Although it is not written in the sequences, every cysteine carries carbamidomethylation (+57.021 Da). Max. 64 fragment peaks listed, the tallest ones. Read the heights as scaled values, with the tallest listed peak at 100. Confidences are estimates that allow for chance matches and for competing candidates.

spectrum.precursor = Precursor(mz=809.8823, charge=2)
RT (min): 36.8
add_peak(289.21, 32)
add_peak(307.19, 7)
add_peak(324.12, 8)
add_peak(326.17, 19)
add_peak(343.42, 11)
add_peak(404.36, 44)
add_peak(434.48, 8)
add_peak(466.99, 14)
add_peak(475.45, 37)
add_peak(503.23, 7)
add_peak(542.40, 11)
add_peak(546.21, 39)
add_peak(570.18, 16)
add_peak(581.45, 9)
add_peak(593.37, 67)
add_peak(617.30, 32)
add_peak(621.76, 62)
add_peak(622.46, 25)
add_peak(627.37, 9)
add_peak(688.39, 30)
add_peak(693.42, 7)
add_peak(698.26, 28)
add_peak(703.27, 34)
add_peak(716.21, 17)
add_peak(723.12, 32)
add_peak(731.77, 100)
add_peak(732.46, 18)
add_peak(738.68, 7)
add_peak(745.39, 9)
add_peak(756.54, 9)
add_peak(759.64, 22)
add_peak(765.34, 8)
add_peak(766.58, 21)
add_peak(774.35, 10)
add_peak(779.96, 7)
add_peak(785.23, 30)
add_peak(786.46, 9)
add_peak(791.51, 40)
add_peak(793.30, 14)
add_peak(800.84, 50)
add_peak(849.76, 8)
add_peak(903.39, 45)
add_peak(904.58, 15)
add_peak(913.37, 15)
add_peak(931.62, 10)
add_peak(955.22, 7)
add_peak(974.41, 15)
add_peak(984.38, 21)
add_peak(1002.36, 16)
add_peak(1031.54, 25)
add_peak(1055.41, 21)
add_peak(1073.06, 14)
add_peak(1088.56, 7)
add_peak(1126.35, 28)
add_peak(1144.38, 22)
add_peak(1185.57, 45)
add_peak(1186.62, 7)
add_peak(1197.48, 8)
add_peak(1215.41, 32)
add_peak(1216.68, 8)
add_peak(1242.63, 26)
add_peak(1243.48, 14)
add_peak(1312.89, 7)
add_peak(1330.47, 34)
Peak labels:
y3	289.21
y4	404.36
y5	475.45
a6	503.23
y6	546.21
b7-H2O	570.18
y15++	593.37
y7	617.30
y16++	621.76
b8-H2O	627.37
y8	688.39
b9-H2O	698.26
y17++	703.27
b9	716.21
y18++	731.77
y9	759.64
b10-H2O	785.23
p-H2O++	800.84
y11	903.39
y11 iso1	904.58
b12-H2O	913.37
b12	931.62
y12	974.41
b13-H2O	984.38
b13	1002.36
y13	1031.54
b14-H2O	1055.41
y14	1088.56
b15	1144.38
y15	1185.57
y15 iso1	1186.62
b16-H2O	1197.48
b16	1215.41
y16	1242.63
y16 iso1	1243.48
b17	1330.47
Putative peptide: GVGYGPGGASGAAAAADGGR, probability 99%
Molecular formula: C66H103N23O25; Theoretical neutral mass: 1617.7495 Da; Matched intensity: 73%; Backbone bonds with an ion: 15 of 19; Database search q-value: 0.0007; Protein match: Major ampullate spidroin 3B variant 1 (MaSp3B1, A0A8X6QY90); Species: Nephila pilipes; Measured neutral mass: 1617.750 Da; Order not shown by the fragments: G1-V2, S10-G11, G18-R20

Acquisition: Origin (species): Nephila pilipes. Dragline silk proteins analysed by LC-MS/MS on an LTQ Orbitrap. Proteins were cut into peptides with trypsin. The instrument was LTQ Orbitrap. Fragment m/z values are accurate only to about 0.5.